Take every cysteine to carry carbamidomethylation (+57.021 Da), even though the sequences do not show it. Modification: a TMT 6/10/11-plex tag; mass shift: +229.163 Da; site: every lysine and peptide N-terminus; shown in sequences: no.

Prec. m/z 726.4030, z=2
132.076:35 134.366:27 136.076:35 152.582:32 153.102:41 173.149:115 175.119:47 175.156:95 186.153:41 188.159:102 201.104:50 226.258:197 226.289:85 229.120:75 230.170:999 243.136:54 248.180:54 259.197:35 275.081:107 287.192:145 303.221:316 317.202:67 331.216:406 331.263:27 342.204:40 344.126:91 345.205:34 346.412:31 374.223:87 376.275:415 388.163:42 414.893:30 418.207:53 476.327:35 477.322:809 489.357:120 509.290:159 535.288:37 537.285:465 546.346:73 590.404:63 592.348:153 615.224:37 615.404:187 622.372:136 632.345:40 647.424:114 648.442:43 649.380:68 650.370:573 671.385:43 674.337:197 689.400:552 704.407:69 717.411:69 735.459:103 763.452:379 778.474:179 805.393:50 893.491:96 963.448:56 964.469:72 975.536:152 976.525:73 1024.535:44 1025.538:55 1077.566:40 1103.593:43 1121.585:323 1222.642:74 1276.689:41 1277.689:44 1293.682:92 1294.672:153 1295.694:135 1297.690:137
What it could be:
  TPMDMGTIK (very strong)
Mods: only the fixed ones
Elemental formula: C57[13C]8H112N12[15N]2O18S2
Mass error: -1.0 ppm
Bonds covered: 8 of 8
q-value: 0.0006
Taxon: Homo sapiens
Neutral mass: 1450.791 Da
Residues whose order the peaks leave open: none
Peak assignments:
* 376.28 = y1+
* 489.36 = y2+
* 590.40 = y3+
* 647.42 = y4+
* 778.47 = y5+
* 893.49 = y6+
* 1024.54 = y7+
* 1121.59 = y8+
* 331.22 = b1+
* 674.34 = b4+
* 963.45 = b7+
* 1103.59 = y8-H2O+
* 303.22 = a1+
* 344.13 = internal PMD
* 230.17 = whole tag
* 1025.54 = y7+ M+1

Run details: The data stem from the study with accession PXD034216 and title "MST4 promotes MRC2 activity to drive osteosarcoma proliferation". Sampled organism(s): Homo sapiens. Conditions of this sample: strain: SaOS-2; material: osteosarcoma cells; tmt mix: MST4 overexpression and empty vector control, three replicates each. Cleaved with trypsin. Instrument used: Orbitrap Fusion. Fragmentation used: HCD.